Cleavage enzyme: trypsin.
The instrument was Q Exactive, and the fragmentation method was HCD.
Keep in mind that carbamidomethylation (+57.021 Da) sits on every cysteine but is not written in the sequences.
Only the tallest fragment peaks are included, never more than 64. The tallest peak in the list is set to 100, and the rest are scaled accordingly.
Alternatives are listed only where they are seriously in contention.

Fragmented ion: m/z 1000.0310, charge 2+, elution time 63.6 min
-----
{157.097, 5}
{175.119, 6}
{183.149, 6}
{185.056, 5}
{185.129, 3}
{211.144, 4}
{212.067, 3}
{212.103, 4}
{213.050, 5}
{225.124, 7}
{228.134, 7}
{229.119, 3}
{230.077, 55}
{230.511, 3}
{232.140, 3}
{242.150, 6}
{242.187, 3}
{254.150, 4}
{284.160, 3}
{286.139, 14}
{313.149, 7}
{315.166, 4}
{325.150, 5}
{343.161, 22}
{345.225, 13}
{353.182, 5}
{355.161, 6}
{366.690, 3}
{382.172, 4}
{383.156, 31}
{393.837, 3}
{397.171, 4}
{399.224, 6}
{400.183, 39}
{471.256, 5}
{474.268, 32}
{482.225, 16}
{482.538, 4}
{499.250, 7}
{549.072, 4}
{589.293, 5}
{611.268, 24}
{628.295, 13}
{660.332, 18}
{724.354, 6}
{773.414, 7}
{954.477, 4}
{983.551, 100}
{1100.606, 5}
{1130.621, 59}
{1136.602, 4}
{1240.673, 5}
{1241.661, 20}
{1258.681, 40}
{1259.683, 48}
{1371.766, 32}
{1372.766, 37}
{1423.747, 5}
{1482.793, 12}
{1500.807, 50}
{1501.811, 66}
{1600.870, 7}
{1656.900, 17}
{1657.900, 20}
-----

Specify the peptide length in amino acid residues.
Residues: 18.

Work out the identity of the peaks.
y1 at 175.119, y2 at 232.140, y3 at 345.225, y4 at 474.268, y5 at 589.293, y6 at 660.332, y7 at 773.414, y9 at 983.551, y10 at 1130.621, y11 at 1258.681, y12 at 1371.766, y13 at 1500.807, y15 at 1656.900, b2 at 230.077, b3 at 343.161, b4 at 400.183, b5 at 499.250, b6 at 628.295, y11-H2O at 1240.673, y11-NH3 at 1241.661, y13-H2O at 1482.793, b2-H2O at 212.067, b2-NH3 at 213.050, b3-H2O at 325.150, b4-H2O at 382.172, b4-NH3 at 383.156, b5-NH3 at 482.225, b6-NH3 at 611.268, b7-NH3 at 724.354, a3 at 315.166, a5 at 471.256, internal GV at 157.097, internal PI-CO at 183.149, internal IA at 185.129, internal PI at 211.144, internal NL at 228.134, internal VE at 229.119, internal IQ at 242.150, internal GVE at 286.139, internal LGVE at 399.224, y11 isotope at 1259.683, y12 isotope at 1372.766, y13 isotope at 1501.811, y15 isotope at 1657.900

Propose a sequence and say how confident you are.
DNLGVEIQFPIIADELGR
Certainty: near certain

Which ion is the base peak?
The annotation at m/z 983.551 is y9, which stands for the last 9 residues (PIIADELGR), charge 1+.

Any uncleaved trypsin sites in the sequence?
It has none.

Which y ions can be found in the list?
y1, y2, y3, y4, y5, y6, y7, y9, y10, y11, y12, y13 and y15.

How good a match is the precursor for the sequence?
Using the theoretical m/z of 1000.0284, one obtains an error of +2.6 ppm.